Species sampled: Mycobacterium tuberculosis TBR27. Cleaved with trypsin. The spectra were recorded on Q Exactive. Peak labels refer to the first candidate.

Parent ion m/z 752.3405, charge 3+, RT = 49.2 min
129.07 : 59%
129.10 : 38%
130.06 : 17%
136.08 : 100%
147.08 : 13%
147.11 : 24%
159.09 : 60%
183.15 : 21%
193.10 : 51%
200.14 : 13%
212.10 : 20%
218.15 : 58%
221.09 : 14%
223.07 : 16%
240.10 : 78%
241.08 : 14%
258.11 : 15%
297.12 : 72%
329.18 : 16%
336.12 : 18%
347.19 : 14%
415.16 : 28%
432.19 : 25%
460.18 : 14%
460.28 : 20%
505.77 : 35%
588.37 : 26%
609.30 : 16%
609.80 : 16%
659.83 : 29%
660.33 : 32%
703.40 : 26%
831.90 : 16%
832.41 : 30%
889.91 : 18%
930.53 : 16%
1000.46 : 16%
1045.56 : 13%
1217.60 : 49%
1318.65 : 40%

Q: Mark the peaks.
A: 147.11 (y1 +K), 218.15 (y2 +A), 347.19 (y3 +E), 460.28 (y4 +L), 588.37 (y5 +K), 703.40 (y6 +D), 930.53 (y8 +NI), 1045.56 (y9 +D), 1217.60 (y11 +GD), 609.30 (y11²⁺), 1318.65 (y12 +T), 659.83 (y12²⁺), 831.90 (y15²⁺ +GTW), 258.11 (b2 +EQ), 129.10 (y1-H2O), 200.14 (y2-H2O), 329.18 (y3-H2O), 240.10 (b2-H2O), 241.08 (b2-NH3), 297.12 (b3-H2O), 460.18 (b4-H2O), 193.10 (int. GY-CO), 221.09 (int. GY), 336.12 (int. GYD), 136.08 (immonium Y), 159.09 (immonium W), 609.80 (y11²⁺ M+1), 660.33 (y12²⁺ M+1), 832.41 (y15²⁺ M+1)

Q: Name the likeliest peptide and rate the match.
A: EQGYDGTWTGDDNIDKLEAK
P(correct): 99%
Also possible: none

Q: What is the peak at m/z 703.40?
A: The identity of the m/z 703.40 peak is y6: the last 6 residues (DKLEAK), charge 1+.

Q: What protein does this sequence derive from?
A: Sulfite reductase [ferredoxin] (sir, P9WJ03), residues 73 to 92.

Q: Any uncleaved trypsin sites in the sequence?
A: 1 missed: after K16.

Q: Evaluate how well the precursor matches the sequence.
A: The expected m/z is 752.3415, making the error -1.3 ppm.